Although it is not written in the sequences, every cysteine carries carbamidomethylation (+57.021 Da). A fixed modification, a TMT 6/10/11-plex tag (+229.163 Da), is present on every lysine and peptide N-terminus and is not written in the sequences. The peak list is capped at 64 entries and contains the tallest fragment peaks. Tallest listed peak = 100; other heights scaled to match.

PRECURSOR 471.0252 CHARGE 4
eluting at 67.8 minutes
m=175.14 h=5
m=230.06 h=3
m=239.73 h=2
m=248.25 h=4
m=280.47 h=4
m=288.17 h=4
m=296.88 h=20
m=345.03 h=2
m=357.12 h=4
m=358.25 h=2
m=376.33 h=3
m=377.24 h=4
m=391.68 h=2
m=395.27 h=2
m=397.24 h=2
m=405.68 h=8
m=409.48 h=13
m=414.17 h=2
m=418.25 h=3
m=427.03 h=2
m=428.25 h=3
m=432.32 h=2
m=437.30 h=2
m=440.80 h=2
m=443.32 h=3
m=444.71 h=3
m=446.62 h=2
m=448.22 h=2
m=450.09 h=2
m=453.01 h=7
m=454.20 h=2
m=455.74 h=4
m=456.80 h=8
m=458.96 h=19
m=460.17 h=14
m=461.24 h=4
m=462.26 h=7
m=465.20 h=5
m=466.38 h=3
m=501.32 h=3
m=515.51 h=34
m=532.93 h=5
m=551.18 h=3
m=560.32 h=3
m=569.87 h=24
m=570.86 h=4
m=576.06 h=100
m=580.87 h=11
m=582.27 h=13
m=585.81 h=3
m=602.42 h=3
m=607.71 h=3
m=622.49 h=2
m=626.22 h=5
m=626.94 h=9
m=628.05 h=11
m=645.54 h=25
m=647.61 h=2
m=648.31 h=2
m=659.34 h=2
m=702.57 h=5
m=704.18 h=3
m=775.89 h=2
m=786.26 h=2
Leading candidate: KTEVLMENFRR
Certainty: 99%
Close rivals: none found
Elemental formula: C77[13C]8H143N21[15N]2O22S
Monoisotopic mass: 1880.0708 Da
Matched intensity: 34%
Backbone bonds with an ion: 6 of 10
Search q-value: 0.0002
From protein: RuvB-like 1 (RUVBL1, Q9Y265)
Organism: Homo sapiens
Neutral mass: 1880.072 Da
Residues whose order the peaks leave open: K1-E3, N8-R10
Annotation: 175.14 y1 | 296.88 y4 2+ | 409.48 b3 2+ | 458.96 b4 2+ | 515.51 b5 2+ | 532.93 y8 2+ | 569.87 b10 3+ | 580.87 b6 2+ | 645.54 b7 2+

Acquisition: The specimen is from Homo sapiens. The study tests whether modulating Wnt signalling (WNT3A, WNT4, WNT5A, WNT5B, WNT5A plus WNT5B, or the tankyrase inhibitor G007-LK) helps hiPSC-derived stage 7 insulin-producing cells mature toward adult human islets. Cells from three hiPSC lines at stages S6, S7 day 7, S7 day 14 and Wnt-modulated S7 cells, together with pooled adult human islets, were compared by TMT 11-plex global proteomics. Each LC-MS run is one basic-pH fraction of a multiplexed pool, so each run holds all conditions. Sample conditions: run type: fraction series; material: hiPSC-derived pancreatic endocrine cells and adult pancreatic islets (mixed in TMT pool); extract: basic pH reversed-phase peptide fraction. The protein sample was treated with trypsin for digestion. Tandem mass spectra were obtained on Orbitrap Fusion by means of CID fragmentation. Fragment tolerance: 0.5 m/z.